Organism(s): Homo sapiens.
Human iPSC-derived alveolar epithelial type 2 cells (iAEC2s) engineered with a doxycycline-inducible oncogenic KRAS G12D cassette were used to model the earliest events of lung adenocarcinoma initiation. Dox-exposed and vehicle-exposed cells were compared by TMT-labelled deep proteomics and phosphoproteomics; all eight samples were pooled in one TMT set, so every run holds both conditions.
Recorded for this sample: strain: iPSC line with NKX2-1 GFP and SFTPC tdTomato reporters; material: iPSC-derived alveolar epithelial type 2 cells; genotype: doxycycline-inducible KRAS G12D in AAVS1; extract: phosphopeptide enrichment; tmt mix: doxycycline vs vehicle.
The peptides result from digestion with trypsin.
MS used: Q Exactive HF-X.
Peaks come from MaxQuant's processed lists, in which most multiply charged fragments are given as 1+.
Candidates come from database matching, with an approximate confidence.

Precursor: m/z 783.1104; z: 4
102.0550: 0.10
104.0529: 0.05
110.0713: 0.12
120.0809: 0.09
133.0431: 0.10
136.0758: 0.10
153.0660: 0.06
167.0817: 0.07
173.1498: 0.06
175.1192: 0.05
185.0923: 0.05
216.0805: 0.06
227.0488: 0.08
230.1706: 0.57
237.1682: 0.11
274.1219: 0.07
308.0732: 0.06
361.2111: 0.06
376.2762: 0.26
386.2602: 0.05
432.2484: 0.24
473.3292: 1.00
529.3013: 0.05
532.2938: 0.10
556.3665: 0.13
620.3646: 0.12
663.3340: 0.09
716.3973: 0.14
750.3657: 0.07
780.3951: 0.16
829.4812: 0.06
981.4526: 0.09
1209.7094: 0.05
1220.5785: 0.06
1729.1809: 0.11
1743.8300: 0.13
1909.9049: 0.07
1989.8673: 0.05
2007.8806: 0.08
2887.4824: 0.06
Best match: [TMT6plex]-TNSMSSSGLGS[Phospho]PNRSS[Phospho]PSIIC[Carbamidomethyl]M[Oxidation]PK[TMT6plex] 50%; alternatively [TMT6plex]-TNSMSSSGLGS[Phospho]PNRSSPS[Phospho]IIC[Carbamidomethyl]M[Oxidation]PK[TMT6plex] 15%; alternatively [TMT6plex]-TNSMSSSGLGS[Phospho]PNRS[Phospho]SPSIIC[Carbamidomethyl]M[Oxidation]PK[TMT6plex] 10%; alternatively [TMT6plex]-TNSMSSSGLGSPNRS[Phospho]S[Phospho]PSIIC[Carbamidomethyl]M[Oxidation]PK[TMT6plex] 5%; alternatively anything else 20%
Peak annotations under the best match:
102.0550: 0.10 n/a
104.0529: 0.05 Imm-M
110.0713: 0.12 n/a
120.0809: 0.09 n/a
133.0431: 0.10 Imm-C(cam)
136.0758: 0.10 n/a
153.0660: 0.06 n/a
167.0817: 0.07 internal PS-H2O
173.1498: 0.06 n/a
175.1192: 0.05 n/a
185.0923: 0.05 internal PS
216.0805: 0.06 n/a
227.0488: 0.08 n/a
230.1706: 0.57 tag ion
237.1682: 0.11 y(2)^2+
274.1219: 0.07 internal IC[Carbamidomethyl]
308.0732: 0.06 internal C[Carbamidomethyl]M[Oxidation]
361.2111: 0.06 n/a
376.2762: 0.26 y(1)
386.2602: 0.05 n/a
432.2484: 0.24 n/a
473.3292: 1.00 y(2)
529.3013: 0.05 n/a
532.2938: 0.10 b(3)
556.3665: 0.13 y(3)-CH4SO
620.3646: 0.12 y(3)
663.3340: 0.09 b(4)
716.3973: 0.14 y(4)-CH4SO
750.3657: 0.07 b(5)
780.3951: 0.16 y(4)
829.4812: 0.06 y(5)-CH4SO
981.4526: 0.09 b(8)
1209.7094: 0.05 n/a
1220.5785: 0.06 b(11)-H3PO4
1729.1809: 0.11 n/a
1743.8300: 0.13 n/a
1909.9049: 0.07 n/a
1989.8673: 0.05 n/a
2007.8806: 0.08 n/a
2887.4824: 0.06 n/a